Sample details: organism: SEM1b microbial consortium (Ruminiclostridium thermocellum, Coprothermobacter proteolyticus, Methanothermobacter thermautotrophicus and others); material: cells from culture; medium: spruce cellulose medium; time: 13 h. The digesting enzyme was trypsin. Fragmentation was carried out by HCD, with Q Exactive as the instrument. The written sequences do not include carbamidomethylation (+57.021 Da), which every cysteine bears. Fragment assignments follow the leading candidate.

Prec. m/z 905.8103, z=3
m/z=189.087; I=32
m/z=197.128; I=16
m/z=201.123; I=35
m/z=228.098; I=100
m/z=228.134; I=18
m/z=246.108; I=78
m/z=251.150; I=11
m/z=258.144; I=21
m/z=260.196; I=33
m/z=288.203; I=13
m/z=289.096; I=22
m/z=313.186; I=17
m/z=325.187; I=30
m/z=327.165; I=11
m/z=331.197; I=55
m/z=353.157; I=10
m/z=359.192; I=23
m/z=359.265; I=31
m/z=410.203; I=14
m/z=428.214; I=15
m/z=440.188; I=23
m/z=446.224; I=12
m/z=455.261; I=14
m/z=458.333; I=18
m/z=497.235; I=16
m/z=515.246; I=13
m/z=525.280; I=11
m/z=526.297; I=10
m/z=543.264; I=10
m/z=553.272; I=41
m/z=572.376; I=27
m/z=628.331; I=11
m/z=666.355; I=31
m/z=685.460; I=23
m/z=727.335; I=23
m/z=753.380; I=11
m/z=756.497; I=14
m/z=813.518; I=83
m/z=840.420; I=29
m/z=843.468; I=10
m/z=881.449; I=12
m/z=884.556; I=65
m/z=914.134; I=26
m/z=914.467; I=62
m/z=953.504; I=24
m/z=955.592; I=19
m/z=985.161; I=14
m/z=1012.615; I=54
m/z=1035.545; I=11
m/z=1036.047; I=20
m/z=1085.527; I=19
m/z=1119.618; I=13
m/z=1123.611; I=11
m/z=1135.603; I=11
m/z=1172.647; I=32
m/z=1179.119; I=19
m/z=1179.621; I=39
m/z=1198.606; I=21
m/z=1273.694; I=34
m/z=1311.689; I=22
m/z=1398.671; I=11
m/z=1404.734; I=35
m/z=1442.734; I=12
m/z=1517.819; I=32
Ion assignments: {"b2": 189.087, "internal LS": 201.123, "b3-H2O": 228.098, "internal LN": 228.134, "b3": 246.108, "internal HI": 251.150, "internal SGL": 258.144, "y2": 260.196, "internal CGA": 289.096, "internal NVV": 313.186, "a4": 331.197, "internal SQH": 353.157, "b4": 359.192, "y3": 359.265, "b5-H2O": 428.214, "internal SSQH": 440.188, "b5": 446.224, "y4": 458.333, "b6-H2O": 515.246, "b11(2+)": 543.264, "y5": 572.376, "b7-H2O": 628.331, "y6": 685.460, "y7": 756.497, "y8": 813.518, "y9": 884.556, "y10": 955.592, "y11": 1012.615, "y20(2+)": 1035.545, "y20(2+)+i": 1036.047, "b11": 1085.527, "y22(2+)": 1135.603, "y12": 1172.647, "y23(2+)": 1179.119, "y23(2+)+i": 1179.621, "b12": 1198.606, "y13": 1273.694, "b13": 1311.689, "y14": 1404.734, "b14": 1442.734, "y15": 1517.819}
Interpretation: TSGLSSISSQHIIMTCGAAGALNVVLK
Est. probability: 99%
Formula: C115H199N33O38S2 | Theoretical neutral mass: 2714.4095 Da | Precursor error: -0.2 ppm | Share of listed intensity explained: 72% | Source protein: Aminotransferase (Cthe_0580, A3DCY7) | Organism: Acetivibrio thermocellus | Neutral mass: 2714.409 Da | Order not shown by the fragments: T1-S2, S6-I7, S8-H11, L26-K27